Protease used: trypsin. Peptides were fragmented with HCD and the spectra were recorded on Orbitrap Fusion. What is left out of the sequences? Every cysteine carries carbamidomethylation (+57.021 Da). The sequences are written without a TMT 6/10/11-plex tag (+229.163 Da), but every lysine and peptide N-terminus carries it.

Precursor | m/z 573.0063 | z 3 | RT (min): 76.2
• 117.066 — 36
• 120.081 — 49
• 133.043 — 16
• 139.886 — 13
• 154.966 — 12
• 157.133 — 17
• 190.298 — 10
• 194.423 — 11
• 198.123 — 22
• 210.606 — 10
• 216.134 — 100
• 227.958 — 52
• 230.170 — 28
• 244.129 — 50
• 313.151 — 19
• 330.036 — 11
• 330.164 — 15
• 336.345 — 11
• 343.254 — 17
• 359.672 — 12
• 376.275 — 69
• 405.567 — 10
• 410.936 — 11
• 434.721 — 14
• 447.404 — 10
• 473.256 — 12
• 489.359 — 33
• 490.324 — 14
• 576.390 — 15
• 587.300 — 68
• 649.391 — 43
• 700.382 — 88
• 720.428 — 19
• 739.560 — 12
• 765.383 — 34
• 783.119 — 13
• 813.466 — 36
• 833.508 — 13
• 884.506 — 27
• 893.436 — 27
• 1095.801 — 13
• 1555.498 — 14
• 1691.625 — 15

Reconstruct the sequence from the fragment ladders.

With a charge of 3+, the precursor at m/z 573.0063 amounts to 1715.997 Da as a neutral molecule.

y ladder (C-terminus first), start = water + proton (19.018):
y1 376.275: +357.257 = K(+229.16)
y2 489.359: +113.084 = L/I
y3 649.391: +160.032 = C(+57.02)
y4 720.428: +71.037 = A
y5 833.508: +113.080 = L/I
MH+ minus the last y ion: 883.50 = a gap, left open

The b series is read from the N-terminus and starts from a proton (1.007):
b2 473.256: +472.249 = possibly D + Q, or E + N, or G + W, after taking off the terminal +229.16 (order not shown)
b3 587.300: +114.044 = N
b4 700.382: +113.082 = L/I
b5 813.466: +113.084 = L/I
b6 884.506: +71.040 = A

Putting the steps together: <472.249>NLLALACLK. This is not a full sequence. L is written for L/I.

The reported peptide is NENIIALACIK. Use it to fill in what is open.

- [TMT6plex]-NE: calculated 472.248, observed 472.249
Peptide mass: 1716.001 Da (calculated).

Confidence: 99%
Peaks accounted for: 376.28 y1; 489.36 y2; 649.39 y3; 720.43 y4; 833.51 y5; 473.26 b2; 587.30 b3; 700.38 b4; 813.47 b5; 884.51 b6; 133.04 imm. C(cam); 230.17 tag ion